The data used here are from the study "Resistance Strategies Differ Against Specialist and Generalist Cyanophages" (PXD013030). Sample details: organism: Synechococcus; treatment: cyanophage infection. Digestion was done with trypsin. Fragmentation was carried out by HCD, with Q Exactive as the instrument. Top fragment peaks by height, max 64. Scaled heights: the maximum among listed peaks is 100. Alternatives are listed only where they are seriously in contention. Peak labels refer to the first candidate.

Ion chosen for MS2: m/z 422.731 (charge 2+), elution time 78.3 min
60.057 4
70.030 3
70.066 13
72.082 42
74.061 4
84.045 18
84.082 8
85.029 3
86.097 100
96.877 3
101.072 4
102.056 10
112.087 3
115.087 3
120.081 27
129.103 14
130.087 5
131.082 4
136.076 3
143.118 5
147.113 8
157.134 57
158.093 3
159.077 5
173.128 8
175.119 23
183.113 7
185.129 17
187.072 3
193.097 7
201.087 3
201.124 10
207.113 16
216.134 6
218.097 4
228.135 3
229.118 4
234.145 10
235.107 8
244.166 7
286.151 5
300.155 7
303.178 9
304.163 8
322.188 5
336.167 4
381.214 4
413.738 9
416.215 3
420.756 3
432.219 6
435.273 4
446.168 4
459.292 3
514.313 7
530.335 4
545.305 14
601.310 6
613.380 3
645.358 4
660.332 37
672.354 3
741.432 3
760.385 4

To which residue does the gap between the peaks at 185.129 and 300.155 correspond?
A difference of 115.026 is observed; it matches aspartate (D), residue mass 115.027.

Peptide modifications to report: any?
The answer is no.

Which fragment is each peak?
imm E-H2O	84.05
imm L/I	86.10
imm Q	101.07
imm E	102.06
imm R-NH3	112.09
a2	157.13
y1-NH3	158.09
y1	175.12
b2	185.13
internal LD-CO	201.12
internal LD	229.12
y2-NH3	286.15
b3	300.16
y2	303.18
y3	432.22
y4	545.31
y5	660.33

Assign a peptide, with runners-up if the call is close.
ALDLEQR
Estimated probability: 99%

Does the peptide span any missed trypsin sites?
None were missed.

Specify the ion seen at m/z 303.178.
The peak at m/z 303.178 is assigned to y2, which represents the last 2 residues (QR), charge 1+.

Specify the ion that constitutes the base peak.
m/z 86.097 represents imm L/I, namely the immonium ion of leucine or isoleucine.

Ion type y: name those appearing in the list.
y1, y2, y3, y4 and y5.